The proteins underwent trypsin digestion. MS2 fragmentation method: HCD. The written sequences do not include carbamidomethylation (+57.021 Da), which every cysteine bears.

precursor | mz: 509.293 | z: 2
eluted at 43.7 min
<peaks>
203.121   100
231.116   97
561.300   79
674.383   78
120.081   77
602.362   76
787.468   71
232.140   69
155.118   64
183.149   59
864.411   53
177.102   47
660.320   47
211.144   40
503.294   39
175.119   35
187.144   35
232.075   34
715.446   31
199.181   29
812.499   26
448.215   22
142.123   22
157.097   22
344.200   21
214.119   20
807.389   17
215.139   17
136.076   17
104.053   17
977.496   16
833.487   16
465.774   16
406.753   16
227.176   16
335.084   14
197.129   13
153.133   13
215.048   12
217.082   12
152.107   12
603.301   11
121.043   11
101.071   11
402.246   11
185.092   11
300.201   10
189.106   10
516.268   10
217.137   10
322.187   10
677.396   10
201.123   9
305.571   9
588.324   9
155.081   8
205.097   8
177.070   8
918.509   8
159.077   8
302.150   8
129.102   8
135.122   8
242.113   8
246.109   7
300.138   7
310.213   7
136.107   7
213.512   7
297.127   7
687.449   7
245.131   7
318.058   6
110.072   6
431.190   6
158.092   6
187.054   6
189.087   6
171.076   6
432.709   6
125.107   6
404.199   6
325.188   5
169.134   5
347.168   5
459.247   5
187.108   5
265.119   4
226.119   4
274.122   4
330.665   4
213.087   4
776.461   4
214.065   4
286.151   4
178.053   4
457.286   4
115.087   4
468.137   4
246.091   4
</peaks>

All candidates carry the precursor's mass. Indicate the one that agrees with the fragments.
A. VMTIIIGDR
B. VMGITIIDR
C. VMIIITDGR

C - VMIIITDGR.

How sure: almost certain
Explained peaks: 203.121 a2; 231.116 b2; 561.300 y5; 674.383 y6; 787.468 y7; 232.140 y2; 175.119 y1; 448.215 y4; 344.200 b3; 104.053 immonium M; 918.509 y8; 431.190 y4-NH3; 158.092 y1-NH3; 347.168 y3; 457.286 b4